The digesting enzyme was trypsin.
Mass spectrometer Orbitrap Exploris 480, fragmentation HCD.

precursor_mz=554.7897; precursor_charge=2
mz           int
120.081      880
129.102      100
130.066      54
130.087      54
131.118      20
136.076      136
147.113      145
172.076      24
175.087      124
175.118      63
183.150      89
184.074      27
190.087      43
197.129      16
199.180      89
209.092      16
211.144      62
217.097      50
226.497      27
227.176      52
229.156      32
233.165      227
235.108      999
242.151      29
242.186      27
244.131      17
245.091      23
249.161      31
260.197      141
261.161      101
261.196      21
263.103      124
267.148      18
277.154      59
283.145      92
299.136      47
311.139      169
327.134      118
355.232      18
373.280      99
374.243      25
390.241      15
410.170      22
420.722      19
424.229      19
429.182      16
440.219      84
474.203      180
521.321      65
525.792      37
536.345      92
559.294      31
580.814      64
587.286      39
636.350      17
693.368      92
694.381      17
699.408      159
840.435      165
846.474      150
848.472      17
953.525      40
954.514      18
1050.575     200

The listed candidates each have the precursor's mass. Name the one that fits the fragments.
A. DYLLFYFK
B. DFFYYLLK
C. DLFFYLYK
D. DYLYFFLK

Chosen: B (DFFYYLLK). A count of matched b and y ions gives 1 for A, 8 for B, 1 for C and 2 for D.

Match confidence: near certain, 99%
Peaks accounted for: {"235.108": "a2", "120.081": "imm(F)", "474.203": "FYY internal", "311.139": "FY internal", "699.408": "y5", "846.474": "y6", "147.113": "y1", "260.197": "y2", "136.076": "imm(Y)", "263.103": "b2", "327.134": "YY internal", "129.102": "y1-H2O", "373.280": "y3", "536.345": "y4", "283.145": "FY-CO internal", "199.180": "LL-CO internal", "440.219": "YYL internal", "277.154": "YL internal", "130.087": "y1-NH3", "227.176": "LL internal", "299.136": "YY-CO internal", "587.286": "FYYL internal", "249.161": "YL-CO internal", "242.186": "y2-H2O", "245.091": "b2-H2O", "410.170": "b3", "390.241": "YLL internal"}